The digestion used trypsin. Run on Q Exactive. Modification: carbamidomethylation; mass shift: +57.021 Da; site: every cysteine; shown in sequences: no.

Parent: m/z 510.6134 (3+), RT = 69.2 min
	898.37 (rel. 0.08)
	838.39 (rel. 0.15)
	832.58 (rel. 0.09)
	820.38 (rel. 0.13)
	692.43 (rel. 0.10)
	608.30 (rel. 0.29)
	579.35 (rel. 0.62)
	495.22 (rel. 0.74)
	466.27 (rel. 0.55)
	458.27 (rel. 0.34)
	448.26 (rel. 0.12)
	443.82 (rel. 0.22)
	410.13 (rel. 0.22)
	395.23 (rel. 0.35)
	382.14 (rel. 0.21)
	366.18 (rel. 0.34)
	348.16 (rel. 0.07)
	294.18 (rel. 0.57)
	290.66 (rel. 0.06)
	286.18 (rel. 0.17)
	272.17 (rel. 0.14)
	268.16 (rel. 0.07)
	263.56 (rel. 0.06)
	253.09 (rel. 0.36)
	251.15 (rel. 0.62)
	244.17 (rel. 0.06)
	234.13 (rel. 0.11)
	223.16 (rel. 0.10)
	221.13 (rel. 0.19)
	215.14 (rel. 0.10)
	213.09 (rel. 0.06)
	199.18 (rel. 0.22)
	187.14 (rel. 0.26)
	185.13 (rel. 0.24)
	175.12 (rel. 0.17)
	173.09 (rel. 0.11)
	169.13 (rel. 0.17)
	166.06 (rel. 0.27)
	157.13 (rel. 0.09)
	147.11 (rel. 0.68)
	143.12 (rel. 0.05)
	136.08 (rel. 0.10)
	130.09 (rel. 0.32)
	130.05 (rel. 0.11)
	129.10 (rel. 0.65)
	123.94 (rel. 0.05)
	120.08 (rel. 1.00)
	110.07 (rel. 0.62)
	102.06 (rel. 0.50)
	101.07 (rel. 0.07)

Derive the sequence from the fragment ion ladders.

Given a precursor m/z of 510.6134 and a charge of 3+, the neutral mass equals 1528.818 Da.

Beginning at water plus a proton (19.018), read the y ions from the C-terminus:
y1 147.11: +128.09 = K
y2 294.18: +147.07 = F
y3 395.23: +101.05 = T
y4 466.27: +71.04 = A
y5 579.35: +113.08 = L/I
y6 692.43: +113.08 = L/I
From: last y ion; to: whole peptide (MH+); difference: 837.40 = a gap, not read here

Reading from the N-terminal end, the b series starts at a proton (1.007):
b2 251.15: +250.14 = perhaps H + L/I (order unknown)
b3 366.18: +115.03 = D
b4 495.22: +129.04 = E
b5 608.30: +113.08 = L/I
b7 838.39: +230.09 = perhaps E + T, or M + V (order unknown)

Partial sequence: [250.14]DEL[230.09]LLATFK. Leu and Ile weigh the same, so both are written L.

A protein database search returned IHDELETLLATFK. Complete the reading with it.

IH weighs 250.143, for the gap of 250.14.
ET weighs 230.090, for the gap of 230.09.
Calculated mass 1528.814 Da; observed 1528.818 Da.

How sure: 99%
Fragment annotation: 147.11: y(1) +K, 294.18: y(2) +F, 395.23: y(3) +T, 466.27: y(4) +A, 579.35: y(5) +L, 692.43: y(6) +L, 251.15: b(2) +IH, 366.18: b(3) +D, 495.22: b(4) +E, 608.30: b(5) +L, 838.39: b(7) +ET, 129.10: y(1)-H2O, 130.09: y(1)-NH3, 448.26: y(4)-H2O, 820.38: b(7)-H2O, 223.16: a(2), 157.13: LA-CO internal, 173.09: AT internal, 185.13: LA internal, 187.14: TL-CO internal, 215.14: TL internal, 253.09: HD internal, 268.16: LAT-H2O internal, 286.18: LAT internal, 382.14: HDE internal, 102.06: immonium E, 110.07: immonium H, 120.08: immonium F